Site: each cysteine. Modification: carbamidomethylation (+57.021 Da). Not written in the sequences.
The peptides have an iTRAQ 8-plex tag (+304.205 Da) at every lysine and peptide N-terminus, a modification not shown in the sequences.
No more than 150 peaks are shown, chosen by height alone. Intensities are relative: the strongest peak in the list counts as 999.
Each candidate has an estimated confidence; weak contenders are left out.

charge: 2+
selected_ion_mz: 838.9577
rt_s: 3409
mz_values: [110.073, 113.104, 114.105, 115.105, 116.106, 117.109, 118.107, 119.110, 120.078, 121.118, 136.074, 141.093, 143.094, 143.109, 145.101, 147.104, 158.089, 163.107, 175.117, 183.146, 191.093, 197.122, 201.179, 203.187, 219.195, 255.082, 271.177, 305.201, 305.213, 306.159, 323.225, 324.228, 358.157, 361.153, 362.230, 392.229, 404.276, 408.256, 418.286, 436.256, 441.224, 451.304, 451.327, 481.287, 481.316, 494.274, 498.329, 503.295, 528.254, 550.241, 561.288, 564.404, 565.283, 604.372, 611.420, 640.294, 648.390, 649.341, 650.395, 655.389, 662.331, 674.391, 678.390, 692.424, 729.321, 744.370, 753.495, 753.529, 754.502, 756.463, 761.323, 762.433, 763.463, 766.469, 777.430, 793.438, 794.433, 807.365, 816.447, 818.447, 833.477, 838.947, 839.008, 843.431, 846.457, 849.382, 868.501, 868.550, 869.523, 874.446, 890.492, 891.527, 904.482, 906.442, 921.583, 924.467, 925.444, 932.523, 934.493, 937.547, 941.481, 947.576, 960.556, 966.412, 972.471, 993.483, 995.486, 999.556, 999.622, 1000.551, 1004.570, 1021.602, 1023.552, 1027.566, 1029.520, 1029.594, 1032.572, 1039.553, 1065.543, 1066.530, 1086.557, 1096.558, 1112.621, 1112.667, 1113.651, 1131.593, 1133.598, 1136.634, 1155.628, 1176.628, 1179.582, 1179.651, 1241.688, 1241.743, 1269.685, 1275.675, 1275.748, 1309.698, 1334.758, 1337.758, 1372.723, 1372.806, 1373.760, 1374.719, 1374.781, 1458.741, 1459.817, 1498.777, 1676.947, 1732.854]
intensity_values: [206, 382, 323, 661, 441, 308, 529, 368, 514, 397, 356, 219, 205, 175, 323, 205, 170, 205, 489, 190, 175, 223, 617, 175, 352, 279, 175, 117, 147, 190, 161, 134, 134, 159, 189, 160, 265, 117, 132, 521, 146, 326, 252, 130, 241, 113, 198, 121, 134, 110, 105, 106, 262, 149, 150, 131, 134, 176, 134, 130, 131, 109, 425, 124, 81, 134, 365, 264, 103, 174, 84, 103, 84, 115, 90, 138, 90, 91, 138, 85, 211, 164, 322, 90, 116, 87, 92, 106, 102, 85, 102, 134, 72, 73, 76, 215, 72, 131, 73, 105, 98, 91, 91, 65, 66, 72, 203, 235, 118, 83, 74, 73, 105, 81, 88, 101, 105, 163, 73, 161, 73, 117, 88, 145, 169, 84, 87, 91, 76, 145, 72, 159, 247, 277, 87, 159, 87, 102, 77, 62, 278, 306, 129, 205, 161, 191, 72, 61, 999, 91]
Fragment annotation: 175.117 is y1 +R; 611.420 is y5; 753.495 is y7 +AA; 999.556 is y9 +MD; 1112.667 is y10 +L; 1241.688 is y11 +E; 436.256 is b1 +M; 678.390 is b3 +EL; 995.486 is b6 +MDA; 1066.530 is b7 +A; 1179.582 is b8 +L; 271.177 is y2-NH3; 481.316 is y4-NH3; 906.442 is b5-H2O; 408.256 is a1; 650.395 is a3; 1676.947 is precursor; 305.213 is intact tag; 113.104 is tag reporter; 114.105 is tag reporter; 115.105 is tag reporter; 116.106 is tag reporter; 117.109 is tag reporter; 118.107 is tag reporter; 119.110 is tag reporter; 121.118 is tag reporter; 754.502 is y7 isotope; 1000.551 is y9 isotope
Potential peptides:
1. MELMDAALPLLR [99%]
Modified residues: only the fixed ones
Chemical formula: C67[13C]7H129N18[15N]O20S2
Share of listed intensity explained: 32%
Bonds covered: 8 of 11
Residues whose order the peaks leave open: M4-D5, P9-L11

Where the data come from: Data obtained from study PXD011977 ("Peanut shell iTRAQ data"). Organism of origin: Arachis hypogaea. Sample conditions: run type: fraction series; material: shell; extract: high-pH reversed-phase peptide fraction; itraq channels: mixed treatment conditions. Enzyme used for proteolysis: trypsin. The instrument was TripleTOF 5600.